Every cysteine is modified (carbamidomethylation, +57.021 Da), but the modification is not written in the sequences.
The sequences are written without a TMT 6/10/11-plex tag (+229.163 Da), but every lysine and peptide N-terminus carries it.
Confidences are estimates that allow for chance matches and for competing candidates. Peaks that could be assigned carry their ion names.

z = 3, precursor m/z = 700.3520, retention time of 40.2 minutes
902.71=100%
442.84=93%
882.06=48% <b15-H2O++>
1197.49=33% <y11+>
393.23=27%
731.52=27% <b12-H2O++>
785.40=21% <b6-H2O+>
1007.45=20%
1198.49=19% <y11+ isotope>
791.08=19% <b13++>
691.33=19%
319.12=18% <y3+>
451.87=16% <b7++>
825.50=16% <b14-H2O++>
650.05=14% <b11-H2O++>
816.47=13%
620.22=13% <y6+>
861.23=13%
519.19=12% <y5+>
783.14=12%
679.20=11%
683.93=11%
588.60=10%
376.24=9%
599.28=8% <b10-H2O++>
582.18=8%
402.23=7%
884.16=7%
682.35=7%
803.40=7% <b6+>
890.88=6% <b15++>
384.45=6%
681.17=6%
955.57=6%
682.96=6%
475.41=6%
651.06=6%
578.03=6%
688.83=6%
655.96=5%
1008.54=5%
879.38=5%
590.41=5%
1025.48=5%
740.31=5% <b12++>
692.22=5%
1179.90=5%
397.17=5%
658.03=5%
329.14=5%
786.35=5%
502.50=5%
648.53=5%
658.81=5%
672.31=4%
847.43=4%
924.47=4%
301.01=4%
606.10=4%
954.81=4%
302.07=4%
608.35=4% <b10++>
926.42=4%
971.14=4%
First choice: SGQSLTVPESTYTSIQGD - secure
Calculated monoisotopic mass: 2098.0269 Da | Error: +3.5 ppm | Explained intensity: 35% | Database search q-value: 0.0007 | Source protein: Phosphoprotein associated with glycosphingolipid-enriched microdomains 1 (PAG1, Q9NWQ8) | Position in protein: 330-347 | Taxon: Homo sapiens | Termini: one end was not made by the enzyme | Order not fixed by the main ion series: S1-T6, P8-S10, T11-Y12, S14-I15, Q16-D18

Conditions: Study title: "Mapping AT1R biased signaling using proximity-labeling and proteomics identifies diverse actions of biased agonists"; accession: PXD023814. The sample material stems from Homo sapiens. Recorded for this sample: material: cells (streptavidin-enriched proximity-labeled proteins); genotype: doxycycline-inducible AT1R-APEX overexpression; extract: biotin-streptavidin enrichment; method: TMT multiplexed labeling, Orbitrap. The enzyme used for digestion was trypsin. Fragmentation mode: CID. Fragments were measured at unit resolution, so match them within 0.5 m/z.